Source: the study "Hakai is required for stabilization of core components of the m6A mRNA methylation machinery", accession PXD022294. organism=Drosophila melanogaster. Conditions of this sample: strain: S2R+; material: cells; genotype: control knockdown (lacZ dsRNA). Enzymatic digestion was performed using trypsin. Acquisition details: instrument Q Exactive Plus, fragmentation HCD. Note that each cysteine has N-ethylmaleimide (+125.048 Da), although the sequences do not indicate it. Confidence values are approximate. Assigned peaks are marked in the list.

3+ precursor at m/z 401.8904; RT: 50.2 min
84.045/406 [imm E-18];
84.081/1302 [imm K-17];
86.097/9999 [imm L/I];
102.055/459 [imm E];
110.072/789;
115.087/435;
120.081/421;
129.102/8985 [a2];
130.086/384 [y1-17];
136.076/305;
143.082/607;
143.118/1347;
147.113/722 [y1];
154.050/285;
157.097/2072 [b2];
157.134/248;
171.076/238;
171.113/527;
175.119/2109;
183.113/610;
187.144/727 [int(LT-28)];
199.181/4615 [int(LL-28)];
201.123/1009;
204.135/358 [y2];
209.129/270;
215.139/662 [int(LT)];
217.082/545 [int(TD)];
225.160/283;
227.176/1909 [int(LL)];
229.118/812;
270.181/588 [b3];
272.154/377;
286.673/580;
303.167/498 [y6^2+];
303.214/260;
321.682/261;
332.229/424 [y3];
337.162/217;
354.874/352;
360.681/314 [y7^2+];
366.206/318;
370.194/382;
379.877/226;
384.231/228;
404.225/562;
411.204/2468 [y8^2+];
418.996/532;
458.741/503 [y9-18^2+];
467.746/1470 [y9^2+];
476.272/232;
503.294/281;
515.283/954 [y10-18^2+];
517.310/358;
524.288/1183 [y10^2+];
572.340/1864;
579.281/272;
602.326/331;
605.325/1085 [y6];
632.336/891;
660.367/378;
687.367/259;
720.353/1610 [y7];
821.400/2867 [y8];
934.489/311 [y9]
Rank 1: GVLLTDGSEKGK (prob. 0.99)
Modified residues: none | Theoretical neutral mass: 1202.6507 Da | Precursor mass error: -1.1 ppm | Protein's organism: Drosophila melanogaster | Measured neutral mass: 1202.649 Da | Order taken from the database: G1-V2, G7-E9